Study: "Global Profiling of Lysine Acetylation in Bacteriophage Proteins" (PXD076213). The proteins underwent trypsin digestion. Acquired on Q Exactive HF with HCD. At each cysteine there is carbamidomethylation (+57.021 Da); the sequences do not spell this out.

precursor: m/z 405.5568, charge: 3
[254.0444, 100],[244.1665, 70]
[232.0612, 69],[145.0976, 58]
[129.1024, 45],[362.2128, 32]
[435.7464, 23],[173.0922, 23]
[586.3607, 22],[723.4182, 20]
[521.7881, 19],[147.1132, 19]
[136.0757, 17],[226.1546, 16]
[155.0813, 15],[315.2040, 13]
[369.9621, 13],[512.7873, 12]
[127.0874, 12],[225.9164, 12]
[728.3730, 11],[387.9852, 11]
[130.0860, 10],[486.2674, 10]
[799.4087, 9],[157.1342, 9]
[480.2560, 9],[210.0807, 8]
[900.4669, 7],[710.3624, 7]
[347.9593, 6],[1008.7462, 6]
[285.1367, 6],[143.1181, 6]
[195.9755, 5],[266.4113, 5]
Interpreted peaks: 129.10 y1-18, 130.09 y1-17, 145.10 a2, 147.11 y1, 155.08 b2-18, 173.09 b2, 226.15 y2-18, 244.17 y2, 285.14 int. FH, 315.20 y3, 362.21 y7^2+, 435.75 y8^2+, 486.27 y9^2+, 512.79 y10-18^2+, 521.79 y10^2+, 586.36 y6, 723.42 y7, 900.47 b9
Ranking:
1) ATATFHGTLAPK	99%
PTMs: none
Share of listed intensity explained: 57%
Bond coverage: 8 of 11
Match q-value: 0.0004
Neutral mass: 1213.649 Da
Residues whose order the peaks leave open: A1-T2, G7-L9